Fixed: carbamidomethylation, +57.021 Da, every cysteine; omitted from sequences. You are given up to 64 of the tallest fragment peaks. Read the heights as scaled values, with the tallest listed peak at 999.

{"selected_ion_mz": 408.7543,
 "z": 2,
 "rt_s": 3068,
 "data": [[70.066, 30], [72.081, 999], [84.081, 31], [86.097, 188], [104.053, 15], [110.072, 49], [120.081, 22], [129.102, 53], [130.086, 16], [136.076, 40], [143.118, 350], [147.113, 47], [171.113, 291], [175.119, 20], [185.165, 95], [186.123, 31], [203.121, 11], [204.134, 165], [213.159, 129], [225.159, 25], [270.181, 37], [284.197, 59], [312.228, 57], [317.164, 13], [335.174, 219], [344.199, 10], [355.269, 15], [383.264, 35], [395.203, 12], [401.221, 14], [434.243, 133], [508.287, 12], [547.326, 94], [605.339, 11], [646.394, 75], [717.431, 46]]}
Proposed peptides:
1. VAVLVMGK (0.99)
Matched intensity: 93%; Bonds covered: 7 of 7; From protein: GDH/6PGL endoplasmic bifunctional protein (h6pd, A0A8P4G5N0); Location: 742-749; Protein's organism: Dicentrarchus labrax
Peak labels:
72.081: imm. V
84.081: imm. K-NH3
86.097: imm. L/I
104.053: imm. M
129.102: y1-H2O
130.086: y1-NH3
143.118: a2
147.113: y1
171.113: b2
185.165: internal VL-CO
186.123: y2-H2O
204.134: y2
213.159: internal VL
270.181: b3
284.197: internal AVL
312.228: internal VLV
317.164: y3-H2O
335.174: y3
344.199: internal LVM
355.269: a4
383.264: b4
401.221: internal LVMG
434.243: y4
547.326: y5
646.394: y6
717.431: y7

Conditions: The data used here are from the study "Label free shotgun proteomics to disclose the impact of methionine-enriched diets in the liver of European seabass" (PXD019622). The sample was sourced from Dicentrarchus labrax. Sample conditions: material: liver; time: 85 days of feeding. Digestion protease: trypsin. Mass spectrometer used: Q Exactive.